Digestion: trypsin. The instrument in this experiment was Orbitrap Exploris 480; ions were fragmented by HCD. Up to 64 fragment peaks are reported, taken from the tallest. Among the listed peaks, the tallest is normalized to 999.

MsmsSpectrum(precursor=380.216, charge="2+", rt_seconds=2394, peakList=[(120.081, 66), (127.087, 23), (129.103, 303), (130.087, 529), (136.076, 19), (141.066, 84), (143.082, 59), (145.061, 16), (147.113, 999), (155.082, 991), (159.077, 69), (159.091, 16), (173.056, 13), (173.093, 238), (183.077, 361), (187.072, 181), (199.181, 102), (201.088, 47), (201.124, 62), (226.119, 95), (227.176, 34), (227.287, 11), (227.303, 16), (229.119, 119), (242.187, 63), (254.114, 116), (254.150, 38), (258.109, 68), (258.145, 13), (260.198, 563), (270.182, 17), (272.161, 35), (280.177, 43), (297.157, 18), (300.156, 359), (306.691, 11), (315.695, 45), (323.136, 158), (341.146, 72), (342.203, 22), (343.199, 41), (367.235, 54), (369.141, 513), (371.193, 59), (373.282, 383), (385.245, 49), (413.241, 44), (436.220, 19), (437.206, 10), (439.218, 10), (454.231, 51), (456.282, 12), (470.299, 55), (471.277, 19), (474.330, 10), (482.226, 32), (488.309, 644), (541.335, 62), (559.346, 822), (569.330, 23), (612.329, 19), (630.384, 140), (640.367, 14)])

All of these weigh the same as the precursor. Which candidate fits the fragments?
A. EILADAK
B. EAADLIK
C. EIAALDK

B - EAADLIK.

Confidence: 99%
Fragment matches:
- y(1)-H2O, 129.103
- y(1)-NH3, 130.087
- int(AA), 143.082
- y(1), 147.113
- int(AD-CO), 159.077
- a(2), 173.093
- b(2)-H2O, 183.077
- int(AD), 187.072
- int(LI-CO), 199.181
- b(2), 201.088
- int(DL-CO), 201.124
- int(LI), 227.176
- int(DL), 229.119
- y(2)-H2O, 242.187
- b(3)-H2O, 254.114
- int(AAD), 258.109
- y(2), 260.198
- y(5) 2+, 280.177
- int(ADL), 300.156
- y(6)-H2O 2+, 306.691
- y(6) 2+, 315.695
- int(DLI), 342.203
- b(4)-H2O, 369.141
- int(AADL), 371.193
- y(3), 373.282
- int(ADLI), 413.241
- y(4)-H2O, 470.299
- b(5)-H2O, 482.226
- y(4), 488.309
- y(5)-H2O, 541.335
- y(5), 559.346
- y(6), 630.384